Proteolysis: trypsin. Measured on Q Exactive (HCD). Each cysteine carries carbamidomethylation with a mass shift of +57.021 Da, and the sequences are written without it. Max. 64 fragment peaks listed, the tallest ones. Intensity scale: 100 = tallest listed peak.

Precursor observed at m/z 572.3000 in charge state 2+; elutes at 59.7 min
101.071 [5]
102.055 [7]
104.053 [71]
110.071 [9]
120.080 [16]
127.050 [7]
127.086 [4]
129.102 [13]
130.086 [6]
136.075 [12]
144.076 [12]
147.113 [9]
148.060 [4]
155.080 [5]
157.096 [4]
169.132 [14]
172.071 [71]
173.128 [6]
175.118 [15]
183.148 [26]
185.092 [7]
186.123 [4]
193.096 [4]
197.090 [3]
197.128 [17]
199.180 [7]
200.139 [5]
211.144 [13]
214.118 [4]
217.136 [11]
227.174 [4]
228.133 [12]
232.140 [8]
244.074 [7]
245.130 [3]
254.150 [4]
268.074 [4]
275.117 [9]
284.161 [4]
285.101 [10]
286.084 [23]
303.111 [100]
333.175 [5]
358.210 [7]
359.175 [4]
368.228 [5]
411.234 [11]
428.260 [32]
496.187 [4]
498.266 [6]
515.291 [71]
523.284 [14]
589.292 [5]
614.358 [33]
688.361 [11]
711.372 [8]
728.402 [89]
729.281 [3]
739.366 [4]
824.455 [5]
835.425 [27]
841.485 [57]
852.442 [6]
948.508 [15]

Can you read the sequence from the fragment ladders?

For precursor m/z 572.3000 and charge 2+: neutral mass 1142.585 Da.

y ladder as read from the C-terminus, with water plus a proton (19.018) as the base:
y1 175.118: +156.100 = R
y2 232.140: +57.022 = G
y4 428.260: +196.120 = a mass that would fit P + V
y5 515.291: +87.031 = S
y6 614.358: +99.067 = V
y7 728.402: +114.044 = N
y8 841.485: +113.083 = L/I
End of the y ladder to MH+: 302.11 = a gap of unknown composition

b series from the N-terminal end, starting value H+ (1.007):
b2 172.071: +171.064 = a mass that would fit G + N
b3 303.111: +131.040 = M

These steps get as far as {171.064}MLNVS{196.120}GR, leaving the gaps open. L stands for leucine or isoleucine, which have the same mass.

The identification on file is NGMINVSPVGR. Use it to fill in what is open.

171.064 = NG (calculated 171.064)
196.120 = PV (calculated 196.121)
Its calculated mass is 1142.587 Da, and the precursor gives 1142.585.

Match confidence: 0.99
What each peak is: 104.053 (immonium M) | 129.102 (internal VG-CO) | 144.076 (a2) | 157.096 (internal VG) | 169.132 (internal PV-CO) | 172.071 (b2) | 175.118 (y1) | 185.092 (internal SP) | 186.123 (internal NV-CO) | 197.128 (internal PV) | 200.139 (internal IN-CO) | 214.118 (internal NV) | 217.136 (internal MI-CO) | 228.133 (internal IN) | 232.140 (y2) | 245.130 (internal MI) | 254.150 (internal PVG) | 275.117 (a3) | 284.161 (internal VSP) | 285.101 (b3-H2O) | 286.084 (b3-NH3) | 303.111 (b3) | 359.175 (internal MIN) | 411.234 (y4-NH3) | 428.260 (y4) | 498.266 (y5-NH3) | 515.291 (y5) | 614.358 (y6) | 711.372 (y7-NH3) | 728.402 (y7) | 824.455 (y8-NH3) | 841.485 (y8)